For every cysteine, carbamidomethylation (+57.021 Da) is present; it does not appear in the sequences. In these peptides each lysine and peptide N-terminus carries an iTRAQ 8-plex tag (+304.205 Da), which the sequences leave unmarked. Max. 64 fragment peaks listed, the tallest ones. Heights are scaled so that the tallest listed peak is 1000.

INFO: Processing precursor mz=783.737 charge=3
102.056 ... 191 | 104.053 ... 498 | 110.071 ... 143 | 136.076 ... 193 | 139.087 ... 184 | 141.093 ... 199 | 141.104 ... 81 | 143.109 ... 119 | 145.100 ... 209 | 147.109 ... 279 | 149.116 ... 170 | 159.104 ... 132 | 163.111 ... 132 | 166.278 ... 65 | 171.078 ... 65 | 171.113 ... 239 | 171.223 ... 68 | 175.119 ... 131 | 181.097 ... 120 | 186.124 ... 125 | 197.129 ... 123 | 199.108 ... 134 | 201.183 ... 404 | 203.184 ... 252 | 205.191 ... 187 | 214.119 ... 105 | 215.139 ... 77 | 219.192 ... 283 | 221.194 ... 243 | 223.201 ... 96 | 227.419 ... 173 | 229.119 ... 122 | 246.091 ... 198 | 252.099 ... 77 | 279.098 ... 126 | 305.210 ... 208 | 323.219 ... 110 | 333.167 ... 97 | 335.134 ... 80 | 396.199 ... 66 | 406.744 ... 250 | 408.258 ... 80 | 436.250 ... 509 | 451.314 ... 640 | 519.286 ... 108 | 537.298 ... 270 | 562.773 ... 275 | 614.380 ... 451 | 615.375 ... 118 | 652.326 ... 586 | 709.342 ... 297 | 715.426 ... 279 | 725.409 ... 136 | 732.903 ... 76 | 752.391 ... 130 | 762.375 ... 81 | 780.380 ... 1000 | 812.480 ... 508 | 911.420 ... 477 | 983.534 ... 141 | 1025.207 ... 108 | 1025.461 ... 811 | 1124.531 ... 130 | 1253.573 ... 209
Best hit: MTN(+0.98)GAMNVEIGNPTYK
Conf.: confident
Modifications: deamidation on N3 | Cleavages seen: 14 of 15 | Residues whose order the peaks leave open: G11-N12
Labelled peaks:
102.056 ... 191 <imm E> | 104.053 ... 498 <imm M> | 110.071 ... 143 <none> | 136.076 ... 193 <imm Y> | 139.087 ... 184 <none> | 141.093 ... 199 <none> | 141.104 ... 81 <none> | 143.109 ... 119 <none> | 145.100 ... 209 <none> | 147.109 ... 279 <none> | 149.116 ... 170 <none> | 159.104 ... 132 <none> | 163.111 ... 132 <none> | 166.278 ... 65 <none> | 171.078 ... 65 <none> | 171.113 ... 239 <int IG> | 171.223 ... 68 <none> | 175.119 ... 131 <none> | 181.097 ... 120 <int PT-H2O> | 186.124 ... 125 <int NV-CO> | 197.129 ... 123 <none> | 199.108 ... 134 <int PT> | 201.183 ... 404 <none> | 203.184 ... 252 <none> | 205.191 ... 187 <none> | 214.119 ... 105 <int NV> | 215.139 ... 77 <none> | 219.192 ... 283 <none> | 221.194 ... 243 <none> | 223.201 ... 96 <none> | 227.419 ... 173 <none> | 229.119 ... 122 <int VE> | 246.091 ... 198 <int MN> | 252.099 ... 77 <none> | 279.098 ... 126 <none> | 305.210 ... 208 <whole tag> | 323.219 ... 110 <none> | 333.167 ... 97 <none> | 335.134 ... 80 <none> | 396.199 ... 66 <none> | 406.744 ... 250 <y4++> | 408.258 ... 80 <a1> | 436.250 ... 509 <b1> | 451.314 ... 640 <y1> | 519.286 ... 108 <b2-H2O> | 537.298 ... 270 <b2> | 562.773 ... 275 <none> | 614.380 ... 451 <y2> | 615.375 ... 118 <none> | 652.326 ... 586 <b3> | 709.342 ... 297 <b4> | 715.426 ... 279 <y3> | 725.409 ... 136 <none> | 732.903 ... 76 <none> | 752.391 ... 130 <a5> | 762.375 ... 81 <b5-H2O> | 780.380 ... 1000 <b5> | 812.480 ... 508 <y4> | 911.420 ... 477 <b6> | 983.534 ... 141 <y6> | 1025.207 ... 108 <none> | 1025.461 ... 811 <b7> | 1124.531 ... 130 <b8> | 1253.573 ... 209 <b9>

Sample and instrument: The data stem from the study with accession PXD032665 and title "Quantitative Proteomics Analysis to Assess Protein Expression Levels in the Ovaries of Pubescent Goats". Origin (species): Capra hircus. Digest: trypsin. For these measurements the instrument was Q Exactive HF.